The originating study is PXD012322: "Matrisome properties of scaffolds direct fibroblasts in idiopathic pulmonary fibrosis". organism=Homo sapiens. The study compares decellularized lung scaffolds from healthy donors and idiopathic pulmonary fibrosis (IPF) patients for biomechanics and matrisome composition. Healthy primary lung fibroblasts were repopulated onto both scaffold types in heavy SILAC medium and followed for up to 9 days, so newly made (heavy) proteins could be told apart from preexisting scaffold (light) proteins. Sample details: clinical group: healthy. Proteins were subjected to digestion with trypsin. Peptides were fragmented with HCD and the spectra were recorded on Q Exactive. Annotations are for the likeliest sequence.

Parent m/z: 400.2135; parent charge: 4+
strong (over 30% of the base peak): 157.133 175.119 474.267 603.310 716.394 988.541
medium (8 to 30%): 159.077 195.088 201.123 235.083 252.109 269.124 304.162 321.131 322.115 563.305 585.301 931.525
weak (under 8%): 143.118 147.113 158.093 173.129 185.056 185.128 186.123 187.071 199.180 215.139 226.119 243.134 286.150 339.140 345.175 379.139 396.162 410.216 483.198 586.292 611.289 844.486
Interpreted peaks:
ion	m/z
y1	175.119
y2	304.162
y4	474.267
y5	603.310
y6	716.394
y7	844.486
y8	931.525
y9	988.541
y10++	563.305
b2	159.077
y1-NH3	158.093
y2-H2O	286.150
y5-H2O	585.301
AI-CO internal	157.133
IS-CO internal	173.129
AI internal	185.128
EG internal	187.071
HG internal	195.088
IS internal	201.123
IE-CO internal	215.139
IE internal	243.134
NH internal	252.109
SNH-H2O internal	321.131
SNH internal	339.140
SNHG internal	396.162
HGSK internal	410.216
Proposed peptide: SAISNHGSKIEGLER, near certain
Modified residues: none
Chemical formula: C66H112N22O24
Precursor error: +1.8 ppm
Explained intensity: 85%
Protein's organism: Homo sapiens
Measured neutral mass: 1596.825 Da